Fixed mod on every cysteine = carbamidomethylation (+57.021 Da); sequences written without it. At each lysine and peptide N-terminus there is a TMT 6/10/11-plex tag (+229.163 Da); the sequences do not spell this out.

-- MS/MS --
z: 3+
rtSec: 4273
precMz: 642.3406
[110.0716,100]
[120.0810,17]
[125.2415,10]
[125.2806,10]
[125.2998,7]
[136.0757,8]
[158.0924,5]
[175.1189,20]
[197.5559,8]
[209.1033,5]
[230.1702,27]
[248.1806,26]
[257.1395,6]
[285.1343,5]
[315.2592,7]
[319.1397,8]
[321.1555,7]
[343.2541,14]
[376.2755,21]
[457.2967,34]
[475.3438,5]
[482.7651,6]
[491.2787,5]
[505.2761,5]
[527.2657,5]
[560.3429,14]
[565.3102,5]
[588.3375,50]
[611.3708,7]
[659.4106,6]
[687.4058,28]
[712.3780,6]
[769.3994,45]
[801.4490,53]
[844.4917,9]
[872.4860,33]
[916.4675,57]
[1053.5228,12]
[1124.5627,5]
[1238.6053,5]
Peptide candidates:
#1 INMVNAHFGFNLYR 99%
Modifications: only the fixed ones; Formula: C86[13C]4H134N23[15N]O21S; Calculated mass: 1923.9981 Da; Species: Gadus morhua; Observed mass: 1924.000 Da
Ion assignments: 110.07 imm(H) | 916.47 y7+ | 801.45 b5+ | 588.34 b3+ | 769.40 y6+ | 457.30 b2+ | 872.49 b6+ | 687.41 b4+ | 230.17 intact tag | 175.12 y1+ | 120.08 imm(F) | 343.25 b1+ | 560.34 a3+ | 1053.52 y8+ | 844.49 a6+ | 136.08 imm(Y) | 319.14 int. GFN | 315.26 a1+ | 321.16 y2-NH3+ | 712.38 y5+ | 257.14 int. HF-CO | 659.41 a4+ | 209.10 int. AH | 1124.56 y9+ | 158.09 y1-NH3+ | 565.31 y4+ | 505.28 b7++ | 1238.61 y10+ | 527.27 y8++ | 285.13 int. HF

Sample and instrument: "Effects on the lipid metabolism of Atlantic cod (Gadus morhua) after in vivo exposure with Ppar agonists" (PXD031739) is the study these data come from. Derived from Gadus morhua. Sample conditions: material: liver. Protease used: trypsin. MS2 spectra: HCD, acquired on Q Exactive.